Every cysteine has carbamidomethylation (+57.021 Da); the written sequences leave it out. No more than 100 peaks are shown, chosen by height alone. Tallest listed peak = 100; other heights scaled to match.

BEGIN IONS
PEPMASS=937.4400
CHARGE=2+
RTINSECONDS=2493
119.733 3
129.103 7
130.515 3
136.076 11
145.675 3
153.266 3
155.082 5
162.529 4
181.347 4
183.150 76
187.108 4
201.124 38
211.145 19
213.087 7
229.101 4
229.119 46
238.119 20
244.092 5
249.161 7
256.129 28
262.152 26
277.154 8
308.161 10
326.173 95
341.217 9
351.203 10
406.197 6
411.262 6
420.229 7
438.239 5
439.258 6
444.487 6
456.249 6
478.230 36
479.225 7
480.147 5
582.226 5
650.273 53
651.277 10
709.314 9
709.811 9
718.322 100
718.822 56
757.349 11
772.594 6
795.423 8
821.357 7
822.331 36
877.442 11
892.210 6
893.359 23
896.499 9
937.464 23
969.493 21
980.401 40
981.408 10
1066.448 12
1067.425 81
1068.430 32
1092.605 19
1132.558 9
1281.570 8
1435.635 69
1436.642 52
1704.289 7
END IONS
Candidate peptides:
1) DLPIPGTISSAGDGN(deam)SESR: 99%
Molecular formula: C76H124N22O33 | Intensity explained: 78% | Cleavages seen: 11 of 18 | Stretches of unproven order: D1-L2, P5-G6, T7-I8, G12-D13, G14-N15, S16-E17, S18-R19
Annotation:
155.082: internal-PG
183.150: internal-LP-CO
201.124: a2
211.145: internal-LP
229.119: b2
238.119: internal-PGT-H2O
244.092: internal-AGD
256.129: internal-PGT
262.152: y2
308.161: b3-H2O
326.173: b3
411.262: a4
439.258: b4
456.249: internal-PGTIS
478.230: y4
650.273: y6
651.277: y6 iso1
709.314: y15-H2O²⁺
709.811: y15-NH3²⁺
718.322: y15²⁺
718.822: y15²⁺ iso1
822.331: y8
893.359: y9
980.401: y10
981.408: y10 iso1
1067.425: y11
1068.430: y11 iso1
1281.570: y13
1435.635: y15
1436.642: y15 iso1

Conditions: Derived from Homo sapiens. Enzyme: trypsin. Frag. method: HCD.